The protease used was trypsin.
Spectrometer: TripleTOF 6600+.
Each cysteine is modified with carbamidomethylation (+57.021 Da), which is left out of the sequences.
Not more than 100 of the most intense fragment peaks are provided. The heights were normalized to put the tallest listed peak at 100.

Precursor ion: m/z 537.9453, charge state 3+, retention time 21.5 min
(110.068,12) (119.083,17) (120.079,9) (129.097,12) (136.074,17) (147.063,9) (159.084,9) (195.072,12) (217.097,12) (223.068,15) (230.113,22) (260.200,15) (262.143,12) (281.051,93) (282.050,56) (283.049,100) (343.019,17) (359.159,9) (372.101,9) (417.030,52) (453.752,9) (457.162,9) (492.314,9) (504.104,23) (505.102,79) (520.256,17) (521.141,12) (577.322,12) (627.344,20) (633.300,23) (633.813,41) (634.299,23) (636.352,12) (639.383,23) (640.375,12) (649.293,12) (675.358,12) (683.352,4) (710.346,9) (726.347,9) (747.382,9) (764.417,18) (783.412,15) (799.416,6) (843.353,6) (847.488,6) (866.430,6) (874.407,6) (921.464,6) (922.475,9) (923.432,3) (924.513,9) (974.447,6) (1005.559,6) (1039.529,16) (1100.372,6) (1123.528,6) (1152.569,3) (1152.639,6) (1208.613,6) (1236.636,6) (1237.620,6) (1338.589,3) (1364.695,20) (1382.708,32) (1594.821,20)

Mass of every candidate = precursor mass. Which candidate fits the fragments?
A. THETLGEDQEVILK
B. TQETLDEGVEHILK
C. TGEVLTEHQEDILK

Which one? B, TQETLDEGVEHILK. Matching b and y ions: 1 for A, 9 for B and 1 for C.

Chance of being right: 99%
Ion assignments: 230.113 b2, 260.200 y2, 359.159 b3, 453.752 y8-H2O^2, 627.344 y11^2, 639.383 y5, 683.352 y12-NH3^2, 747.382 y13-NH3^2, 924.513 y8, 1039.529 y9, 1152.639 y10, 1236.636 y11-NH3, 1364.695 y12-H2O, 1382.708 y12